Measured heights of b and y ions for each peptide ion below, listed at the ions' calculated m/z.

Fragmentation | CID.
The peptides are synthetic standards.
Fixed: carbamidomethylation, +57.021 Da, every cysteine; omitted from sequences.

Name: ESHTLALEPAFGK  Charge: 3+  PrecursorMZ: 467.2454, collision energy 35
- 147.113|1 <y1>
- 204.134|2 <y2>
- 211.624|1 <y4++>
- 217.082|1 <b2>
- 228.098|1 <b4++>
- 260.150|44 <y5++>
- 284.640|1 <b5++>
- 320.158|2 <b6++>
- 324.671|3 <y6++>
- 351.203|3 <y3>
- 354.141|4 <b3>
- 376.701|13 <b7++>
- 381.213|10 <y7++>
- 416.732|1 <y8++>
- 422.240|3 <y4>
- 441.222|77 <b8++>
- 455.188|13 <b4>
- 473.274|1 <y9++>
- 489.748|1 <b9++>
- 519.293|100 <y5>
- 523.798|1 <y10++>
- 525.267|1 <b10++>
- 568.273|1 <b5>
- 592.327|1 <y11++>
- 598.801|1 <b11++>
- 627.312|1 <b12++>
- 639.310|8 <b6>
- 648.335|17 <y6>
- 752.394|7 <b7>
- 761.419|3 <y7>
- 832.456|1 <y8>
- 881.436|11 <b8>
- 945.540|1 <y9>
- 1049.526|1 <b10>

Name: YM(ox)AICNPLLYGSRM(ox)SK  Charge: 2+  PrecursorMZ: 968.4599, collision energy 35
- 311.106|10 <b2>
- 381.180|5 <y3>
- 382.143|25 <b3>
- 479.245|4 <y8++>
- 495.227|23 <b4>
- 537.281|6 <y4>
- 584.313|7 <y10++>
- 624.313|10 <y5>
- 641.335|8 <y11++>
- 655.258|12 <b5>
- 681.335|100 <y6>
- 721.350|17 <y12++>
- 769.301|21 <b6>
- 777.892|23 <y13++>
- 778.373|14 <b13++>
- 813.411|60 <y14++>
- 844.398|99 <y7>
- 851.891|7 <b14++>
- 866.354|7 <b7>
- 886.928|40 <y15++>
- 957.482|32 <y8>
- 979.438|15 <b8>
- 1070.566|7 <y9>
- 1092.522|41 <b9>
- 1167.619|93 <y10>
- 1255.585|38 <b10>
- 1281.662|39 <y11>
- 1312.606|7 <b11>
- 1399.638|3 <b12>
- 1441.693|60 <y12>
- 1554.777|9 <y13>
- 1555.740|12 <b13>
- 1625.814|14 <y14>
- 1702.775|2 <b14>
- 1772.849|1 <y15>
- 1789.807|3 <b15>

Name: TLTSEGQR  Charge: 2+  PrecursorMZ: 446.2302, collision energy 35
- 175.119|6 <y1>
- 215.139|40 <b2>
- 245.124|1 <y4++>
- 288.640|1 <y5++>
- 303.178|2 <y2>
- 316.187|8 <b3>
- 339.164|12 <y6++>
- 360.199|13 <y3>
- 395.706|1 <y7++>
- 403.219|4 <b4>
- 489.242|4 <y4>
- 532.261|7 <b5>
- 576.274|18 <y5>
- 589.283|3 <b6>
- 677.321|100 <y6>
- 717.341|3 <b7>

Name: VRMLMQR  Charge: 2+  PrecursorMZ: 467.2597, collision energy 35
- 175.119|34 <y1>
- 256.177|16 <b2>
- 274.155|1 <y4++>
- 303.178|8 <y2>
- 316.175|3 <b5++>
- 380.204|2 <b6++>
- 387.217|8 <b3>
- 417.725|18 <y6++>
- 434.218|23 <y3>
- 500.301|24 <b4>
- 547.302|33 <y4>
- 631.342|51 <b5>
- 678.343|100 <y5>
- 759.400|61 <b6>
- 834.444|1 <y6>

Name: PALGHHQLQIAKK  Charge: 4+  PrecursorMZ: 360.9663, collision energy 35
- 116.086|1 <y3+++>
- 138.108|1 <y2++>
- 147.113|11 <y1>
- 169.097|14 <b2>
- 173.626|3 <y3++>
- 196.467|1 <y5+++>
- 205.112|1 <b6+++>
- 230.168|7 <y4++>
- 234.162|1 <y6+++>
- 238.634|10 <b5++>
- 247.798|3 <b7+++>
- 275.208|11 <y2>
- 282.181|3 <b3>
- 285.493|19 <b8+++>
- 294.197|5 <y5++>
- 307.164|11 <b6++>
- 322.535|100 <y8+++>
- 328.179|79 <b9+++>
- 339.203|4 <b4>
- 346.245|65 <y3>
- 365.873|1 <b10+++>
- 368.221|5 <y9+++>
- 371.193|43 <b7++>
- 387.228|10 <y10+++>
- 389.552|1 <b11+++>
- 414.769|26 <y7++>
- 424.923|92 <y11+++>
- 427.735|46 <b8++>
- 448.602|97 <y12+++>
- 459.329|60 <y4>
- 476.262|32 <b5>
- 483.298|22 <y8++>
- 491.764|52 <b9++>
- 551.828|2 <y9++>
- 580.338|11 <y10++>
- 583.825|5 <b11++>
- 587.388|7 <y5>
- 613.320|3 <b6>
- 636.880|1 <y11++>
- 647.873|1 <b12++>
- 672.399|1 <y12++>
- 700.472|2 <y6>
- 741.379|1 <b7>
- 828.530|1 <y7>
- 854.463|1 <b8>
- 965.589|1 <y8>
- 982.522|1 <b9>

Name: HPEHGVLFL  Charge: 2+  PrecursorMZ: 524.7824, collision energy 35
- 235.119|3 <b2>
- 251.114|1 <b4++>
- 279.170|23 <y2>
- 329.159|8 <b6++>
- 343.205|1 <y6++>
- 364.162|1 <b3>
- 385.701|51 <b7++>
- 392.254|4 <y3>
- 407.727|1 <y7++>
- 456.253|5 <y8++>
- 459.235|100 <b8++>
- 491.323|1 <y4>
- 501.220|6 <b4>
- 548.344|1 <y5>
- 558.242|1 <b5>
- 657.310|20 <b6>
- 685.403|1 <y6>
- 770.394|38 <b7>
- 814.446|1 <y7>
- 911.499|5 <y8>
- 917.463|3 <b8>

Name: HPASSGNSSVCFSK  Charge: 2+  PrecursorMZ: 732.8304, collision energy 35
- 234.145|3 <y2>
- 235.119|25 <b2>
- 306.156|1 <b3>
- 326.146|1 <b7++>
- 381.213|3 <y3>
- 393.188|1 <b4>
- 413.178|1 <b9++>
- 464.713|1 <y8++>
- 480.220|2 <b5>
- 493.224|1 <y9++>
- 536.740|1 <y10++>
- 537.242|1 <b6>
- 541.244|8 <y4>
- 580.256|1 <y11++>
- 616.262|1 <b12++>
- 640.312|2 <y5>
- 651.284|2 <b7>
- 659.778|2 <b13++>
- 664.301|100 <y13++>
- 738.317|1 <b8>
- 814.376|2 <y7>
- 825.349|1 <b9>
- 924.417|3 <b10>
- 928.419|2 <y8>
- 985.441|5 <y9>
- 1072.473|3 <y10>
- 1084.448|2 <b11>
- 1159.505|19 <y11>
- 1230.542|65 <y12>
- 1231.516|35 <b12>
- 1318.548|3 <b13>
- 1327.595|5 <y13>

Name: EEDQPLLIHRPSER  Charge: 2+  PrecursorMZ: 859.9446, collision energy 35
- 259.092|1 <b2>
- 304.162|1 <y2>
- 374.119|1 <b3>
- 391.194|1 <y3>
- 488.246|8 <y4>
- 502.178|1 <b4>
- 504.291|1 <y8++>
- 538.275|1 <b9++>
- 560.833|1 <y9++>
- 599.231|1 <b5>
- 609.359|5 <y10++>
- 616.325|1 <b10++>
- 644.347|1 <y5>
- 664.852|43 <b11++>
- 673.389|100 <y11++>
- 708.367|1 <b12++>
- 712.315|1 <b6>
- 730.902|17 <y12++>
- 772.889|1 <b13++>
- 781.406|3 <y6>
- 795.423|12 <y13++>
- 825.399|2 <b7>
- 894.490|2 <y7>
- 938.483|1 <b8>
- 1007.574|1 <y8>
- 1075.542|2 <b9>
- 1120.659|1 <y9>
- 1217.711|1 <y10>
- 1231.643|3 <b10>
- 1328.696|1 <b11>
- 1345.770|1 <y11>
- 1415.728|1 <b12>
- 1460.797|1 <y12>
- 1544.770|5 <b13>

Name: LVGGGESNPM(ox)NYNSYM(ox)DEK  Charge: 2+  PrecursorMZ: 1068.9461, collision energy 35
- 327.203|1 <b4>
- 384.224|1 <b5>
- 391.182|4 <y3>
- 513.267|5 <b6>
- 538.218|10 <y4>
- 590.235|1 <y9++>
- 600.299|4 <b7>
- 663.753|1 <y10++>
- 701.281|10 <y5>
- 714.342|21 <b8>
- 769.300|2 <y12++>
- 788.313|26 <y6>
- 811.394|1 <b9>
- 812.816|2 <y13++>
- 877.338|2 <y14++>
- 902.356|39 <y7>
- 905.848|4 <y15++>
- 934.359|7 <y16++>
- 958.430|9 <b10>
- 962.870|63 <y17++>
- 1012.404|4 <y18++>
- 1065.419|1 <y8>
- 1072.473|1 <b11>
- 1179.462|18 <y9>
- 1235.536|15 <b12>
- 1326.498|4 <y10>
- 1349.579|10 <b13>
- 1423.550|100 <y11>
- 1436.611|3 <b14>
- 1537.593|13 <y12>
- 1599.674|3 <b15>
- 1624.625|13 <y13>
- 1746.710|2 <b16>
- 1753.668|1 <y14>
- 1810.689|1 <y15>
- 1861.737|8 <b17>
- 1924.732|1 <y17>
- 1990.779|2 <b18>

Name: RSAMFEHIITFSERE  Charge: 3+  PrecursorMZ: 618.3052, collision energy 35
- 217.106|1 <y3++>
- 244.140|1 <b2>
- 260.622|1 <y4++>
- 297.147|1 <b5++>
- 304.162|2 <y2>
- 315.178|1 <b3>
- 334.156|1 <y5++>
- 361.668|1 <b6++>
- 430.198|100 <b7++>
- 433.204|2 <y3>
- 441.222|1 <y7++>
- 446.218|3 <b4>
- 486.740|53 <b8++>
- 497.764|1 <y8++>
- 520.236|8 <y4>
- 543.282|20 <b9++>
- 566.293|7 <y9++>
- 593.286|3 <b5>
- 593.805|9 <b10++>
- 630.815|1 <y10++>
- 667.305|16 <y5>
- 667.340|16 <b11++>
- 704.349|2 <y11++>
- 710.856|2 <b12++>
- 722.329|24 <b6>
- 768.352|32 <y6>
- 775.377|2 <b13++>
- 805.388|3 <y13++>
- 848.904|1 <y14++>
- 859.388|16 <b7>
- 881.436|47 <y7>
- 972.472|2 <b8>
- 994.520|8 <y8>
- 1085.556|1 <b9>
- 1131.579|1 <y9>
- 1260.622|1 <y10>

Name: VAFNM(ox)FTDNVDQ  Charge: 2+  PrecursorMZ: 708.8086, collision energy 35
- 262.103|50 <y2>
- 318.181|4 <b3>
- 361.172|7 <y3>
- 432.224|4 <b4>
- 475.215|11 <y4>
- 579.260|19 <b5>
- 590.242|18 <y5>
- 691.289|67 <y6>
- 726.328|15 <b6>
- 827.376|18 <b7>
- 838.358|18 <y7>
- 942.403|16 <b8>
- 985.393|5 <y8>
- 1056.446|15 <b9>
- 1099.436|9 <y9>
- 1155.514|100 <b10>
- 1246.505|1 <y10>
- 1270.541|54 <b11>

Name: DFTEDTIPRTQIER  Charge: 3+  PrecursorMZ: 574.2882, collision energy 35
- 175.119|2 <y1>
- 209.126|1 <y3++>
- 263.103|11 <b2>
- 273.156|1 <y4++>
- 304.162|1 <y2>
- 364.150|3 <b3>
- 401.730|2 <y6++>
- 417.246|3 <y3>
- 450.257|21 <y7++>
- 493.193|5 <b4>
- 506.799|8 <y8++>
- 538.256|4 <b9++>
- 545.304|10 <y4>
- 557.322|14 <y9++>
- 608.220|2 <b5>
- 614.836|13 <y10++>
- 646.352|2 <y5>
- 652.810|3 <b11++>
- 679.357|15 <y11++>
- 709.352|19 <b12++>
- 729.881|100 <y12++>
- 802.453|1 <y6>
- 803.415|1 <y13++>
- 822.352|4 <b7>
- 899.506|1 <y7>
- 919.404|1 <b8>
- 1012.590|1 <y8>
- 1075.505|1 <b9>
- 1113.637|1 <y9>

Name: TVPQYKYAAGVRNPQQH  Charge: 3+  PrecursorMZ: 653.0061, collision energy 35
- 201.123|2 <b2>
- 255.127|1 <y4++>
- 284.135|1 <y2>
- 312.148|1 <y5++>
- 359.200|1 <b6++>
- 390.199|1 <y6++>
- 412.194|1 <y3>
- 426.235|1 <b4>
- 439.733|1 <y7++>
- 468.244|1 <y8++>
- 476.250|1 <b8++>
- 503.762|1 <y9++>
- 509.247|1 <y4>
- 511.769|1 <b9++>
- 539.281|1 <y10++>
- 540.280|1 <b10++>
- 589.298|1 <b5>
- 589.814|1 <b11++>
- 620.813|2 <y11++>
- 623.290|1 <y5>
- 667.864|1 <b12++>
- 684.860|2 <y12++>
- 717.393|1 <b6>
- 724.886|2 <b13++>
- 766.392|9 <y13++>
- 773.412|1 <b14++>
- 779.391|1 <y6>
- 830.421|2 <y14++>
- 837.442|3 <b15++>
- 878.948|100 <y15++>
- 901.471|13 <b16++>
- 935.481|1 <y8>
- 951.493|1 <b8>
- 1006.518|1 <y9>
- 1022.531|1 <b9>
- 1077.555|1 <y10>
- 1079.552|1 <b10>
- 1178.620|1 <b11>
- 1240.618|1 <y11>
- 1368.713|1 <y12>
- 1531.776|1 <y13>